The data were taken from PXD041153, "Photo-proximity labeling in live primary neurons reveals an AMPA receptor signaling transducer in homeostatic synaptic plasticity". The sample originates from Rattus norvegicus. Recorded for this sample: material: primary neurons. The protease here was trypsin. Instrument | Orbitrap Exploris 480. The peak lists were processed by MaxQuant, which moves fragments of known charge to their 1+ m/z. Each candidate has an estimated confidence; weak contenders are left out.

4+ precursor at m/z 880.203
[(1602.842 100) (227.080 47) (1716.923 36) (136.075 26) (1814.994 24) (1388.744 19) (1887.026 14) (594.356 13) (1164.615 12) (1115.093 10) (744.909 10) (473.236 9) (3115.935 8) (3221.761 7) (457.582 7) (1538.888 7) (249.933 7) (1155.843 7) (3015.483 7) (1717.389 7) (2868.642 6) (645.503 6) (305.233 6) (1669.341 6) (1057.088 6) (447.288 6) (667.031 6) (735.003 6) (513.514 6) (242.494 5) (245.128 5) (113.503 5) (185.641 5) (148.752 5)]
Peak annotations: [(136.08, "imm. Y"), (245.13, "int. PF"), (447.29, "b2"), (473.24, "int. DPFI"), (594.36, "b3"), (1057.09, "b14^2"), (1388.74, "b7"), (1602.84, "b9"), (1814.99, "b11")]
Proposed sequence: (tmtpro)-AAFSC(cam)DK(tmtpro)VDIVAINDPFIDLNYM(ox)VY [85%]; other [15%]
Neutral mass: 3516.783 Da
Order not shown by the fragments: A1-A2, S4-K7, V8-D9, I10-V11, A12-N14, D15-Y25